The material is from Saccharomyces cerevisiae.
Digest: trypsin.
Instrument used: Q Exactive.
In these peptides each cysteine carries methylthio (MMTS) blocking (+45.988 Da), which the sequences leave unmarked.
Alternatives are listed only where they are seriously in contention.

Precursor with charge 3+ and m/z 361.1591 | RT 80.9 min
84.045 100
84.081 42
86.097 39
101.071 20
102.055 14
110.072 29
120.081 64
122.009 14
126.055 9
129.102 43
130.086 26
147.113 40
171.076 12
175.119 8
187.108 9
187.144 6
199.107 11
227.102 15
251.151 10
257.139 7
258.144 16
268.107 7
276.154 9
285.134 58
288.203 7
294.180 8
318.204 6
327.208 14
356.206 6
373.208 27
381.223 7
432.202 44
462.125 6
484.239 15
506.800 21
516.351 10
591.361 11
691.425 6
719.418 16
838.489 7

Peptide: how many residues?
Residue count: 8.

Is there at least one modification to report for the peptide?
The answer is no.

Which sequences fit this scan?
FHFCQPEK - 99%

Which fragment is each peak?
* 84.045 = immonium E-18
* 120.081 = immonium F
* 285.134 = b2
* 432.202 = b3
* 129.102 = y1-18
* 84.081 = immonium K-17
* 147.113 = y1
* 110.072 = immonium H
* 373.208 = y3
* 130.086 = y1-17
* 101.071 = immonium Q
* 258.144 = y2-18
* 484.239 = y4-17
* 227.102 = int PE
* 102.055 = immonium E
* 199.107 = int PE-28
* 276.154 = y2
* 187.108 = y3^2
* 257.139 = a2

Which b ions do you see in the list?
b2 and b3.

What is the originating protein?
Transmembrane 9 superfamily member 1 (EMP70, P32802), residues 80 to 87.

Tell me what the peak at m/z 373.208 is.
m/z 373.208 = y3; the last 3 residues (PEK), charge 1+.

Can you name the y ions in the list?
y1, y2 and y3.